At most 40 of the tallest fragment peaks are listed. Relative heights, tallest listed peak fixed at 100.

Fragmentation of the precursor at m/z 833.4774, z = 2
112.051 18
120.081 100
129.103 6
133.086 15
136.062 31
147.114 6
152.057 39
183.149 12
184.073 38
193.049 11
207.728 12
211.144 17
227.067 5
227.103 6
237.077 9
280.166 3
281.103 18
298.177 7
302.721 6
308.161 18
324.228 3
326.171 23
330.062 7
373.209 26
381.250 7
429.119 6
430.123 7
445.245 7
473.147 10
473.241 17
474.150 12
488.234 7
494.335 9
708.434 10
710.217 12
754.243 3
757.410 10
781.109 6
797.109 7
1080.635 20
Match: (-17.03)-QTIFLPLIGLVDPEK
Chance of being right: 99%
Could also be: none in contention
Mods: cyclisation to pyroglutamate on the N-terminus | Mass error: +0.8 ppm | Matched intensity: 45% | Bonds covered: 7 of 14 | Source protein: 26S proteasome regulatory subunit 6A (rpt-5, Q7RZ60) | Position in protein: 151-165 | Neutral mass: 1664.940 Da | Order not fixed by the main ion series: Q1-I3, P6-I8, G9-V11, P13-E14
Fragment matches: 120.081: Imm-F, 129.103: y(1)-H2O, 147.114: y(1), 298.177: a(3), 308.161: b(3)-H2O, 324.228: internal LPL, 326.171: b(3), 373.209: y(3), 381.250: internal PLIG, 445.245: a(4), 473.241: b(4), 488.234: y(4), 494.335: internal PLIGL, 757.410: y(7), 1080.635: y(10)

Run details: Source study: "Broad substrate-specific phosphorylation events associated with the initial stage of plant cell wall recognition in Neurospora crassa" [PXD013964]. Sample organism: Neurospora crassa. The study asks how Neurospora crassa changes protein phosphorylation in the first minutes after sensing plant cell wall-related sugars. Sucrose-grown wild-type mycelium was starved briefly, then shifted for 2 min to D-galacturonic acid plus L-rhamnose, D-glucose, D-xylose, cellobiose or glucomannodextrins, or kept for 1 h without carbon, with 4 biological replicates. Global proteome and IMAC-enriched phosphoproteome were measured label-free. The sample: strain: FGSC 2489; genotype: wild type; medium: Vogel's salts, pre-grown on 2% sucrose; treatment: glucomannodextrins; dose: 2 mM; time: 2 minute; extract: IMAC phosphopeptide enrichment. Peptides were produced with trypsin as the protease. The instrument used was Q Exactive.